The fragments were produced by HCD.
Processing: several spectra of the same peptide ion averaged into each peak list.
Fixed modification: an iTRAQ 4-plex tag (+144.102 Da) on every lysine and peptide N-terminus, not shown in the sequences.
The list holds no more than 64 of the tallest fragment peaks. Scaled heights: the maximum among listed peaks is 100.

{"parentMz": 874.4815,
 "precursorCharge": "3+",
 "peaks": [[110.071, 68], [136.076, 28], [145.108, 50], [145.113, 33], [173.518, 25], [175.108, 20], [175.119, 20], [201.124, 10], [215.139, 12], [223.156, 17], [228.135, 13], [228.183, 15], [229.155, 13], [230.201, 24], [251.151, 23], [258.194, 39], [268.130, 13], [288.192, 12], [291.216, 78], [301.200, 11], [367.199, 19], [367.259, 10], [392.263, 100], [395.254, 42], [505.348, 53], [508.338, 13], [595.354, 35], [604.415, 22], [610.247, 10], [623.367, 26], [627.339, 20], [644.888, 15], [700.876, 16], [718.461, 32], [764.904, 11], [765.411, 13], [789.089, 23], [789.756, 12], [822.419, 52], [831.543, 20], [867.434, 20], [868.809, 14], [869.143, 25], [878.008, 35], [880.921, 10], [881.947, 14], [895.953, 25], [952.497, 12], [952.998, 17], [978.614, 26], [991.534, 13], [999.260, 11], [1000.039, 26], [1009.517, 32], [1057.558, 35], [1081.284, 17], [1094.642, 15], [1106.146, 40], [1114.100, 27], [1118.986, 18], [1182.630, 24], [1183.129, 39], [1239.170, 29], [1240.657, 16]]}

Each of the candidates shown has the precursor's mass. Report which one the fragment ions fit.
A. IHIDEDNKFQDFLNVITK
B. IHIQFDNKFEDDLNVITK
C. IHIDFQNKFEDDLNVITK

IHIDEDNKFQDFLNVITK, option A. The b and y ions that match come to 24 for A, 15 for B and 17 for C.

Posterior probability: 99%
Peak identities:
m/z 110.071: H immonium
m/z 145.108: tag ion
m/z 215.139: int. IT
m/z 223.156: int. HI-CO
m/z 228.135: int. LN
m/z 230.201: a1
m/z 251.151: int. HI
m/z 258.194: b1
m/z 291.216: y1
m/z 367.259: a2
m/z 392.263: y2
m/z 395.254: b2
m/z 505.348: y3
m/z 508.338: b3
m/z 604.415: y4
m/z 623.367: b4
m/z 627.339: b8++
m/z 700.876: b9++
m/z 718.461: y5
m/z 764.904: b10++
m/z 765.411: b10++ isotope
m/z 822.419: b11++
m/z 831.543: y6
m/z 867.434: b6
m/z 868.809: prec-NH3+++
m/z 869.143: prec-NH3+++ isotope
m/z 878.008: y12++
m/z 895.953: b12++
m/z 952.497: b13++
m/z 952.998: b13++ isotope
m/z 978.614: y7
m/z 991.534: y14-NH3++
m/z 1000.039: y14++
m/z 1009.517: b14++
m/z 1057.558: y15++
m/z 1114.100: y16++
m/z 1182.630: y17++
m/z 1183.129: y17++ isotope